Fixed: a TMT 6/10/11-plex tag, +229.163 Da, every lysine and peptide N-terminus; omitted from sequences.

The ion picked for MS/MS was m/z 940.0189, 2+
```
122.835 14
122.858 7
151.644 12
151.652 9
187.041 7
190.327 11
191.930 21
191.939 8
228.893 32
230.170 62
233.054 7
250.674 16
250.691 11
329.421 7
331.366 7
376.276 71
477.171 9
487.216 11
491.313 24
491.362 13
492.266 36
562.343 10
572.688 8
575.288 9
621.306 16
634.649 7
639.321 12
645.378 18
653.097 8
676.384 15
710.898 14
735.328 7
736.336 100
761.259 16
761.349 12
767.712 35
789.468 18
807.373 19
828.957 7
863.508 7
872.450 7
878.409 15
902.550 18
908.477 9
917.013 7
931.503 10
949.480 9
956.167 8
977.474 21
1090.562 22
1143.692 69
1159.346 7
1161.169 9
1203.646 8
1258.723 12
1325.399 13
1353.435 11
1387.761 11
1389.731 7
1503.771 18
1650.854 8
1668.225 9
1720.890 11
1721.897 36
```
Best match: FDEN[+0.9840]AAVIINADK, probability 99%
Modifications: deamidation on N4 | Molecular formula: C78[13C]8H137N17[15N]2O27 | Calculated mass: 1878.0140 Da | Share of listed intensity explained: 50% | Backbone bonds with an ion: 10 of 12 | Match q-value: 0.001 | Source protein: Large ribosomal subunit protein uL14 (rplN, A0AAX0JZF4) | Species: Lacticaseibacillus rhamnosus | Neutral mass: 1878.023 Da
Peak labels: tag ion at 230.170, y1+ at 376.276, b2+ at 492.266, y3+ at 562.343, b3+ at 621.306, y4+ at 676.384, b4+ at 736.336, y5+ at 789.468, b5+ at 807.373, b6+ at 878.409, y6+ at 902.550, parent-NH3++ at 931.503, a7+ at 949.480, b7+ at 977.474, b8+ at 1090.562, y9+ at 1143.692, b9+ at 1203.646, y10+ at 1258.723, y11+ at 1387.761

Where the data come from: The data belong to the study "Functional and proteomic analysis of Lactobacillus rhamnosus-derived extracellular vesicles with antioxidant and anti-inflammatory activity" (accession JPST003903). Material from Lacticaseibacillus rhamnosus was analysed. Vesicles lysed in 8 M urea, reduced with DTT, alkylated with iodoacetamide, trypsin digested, C18 desalted, TMT 6-plex labelled and pooled; nano-LC on PepMap C18 50 cm, 180 min gradient, Orbitrap Exploris 480. Protease: trypsin. The data were collected using HCD fragmentation.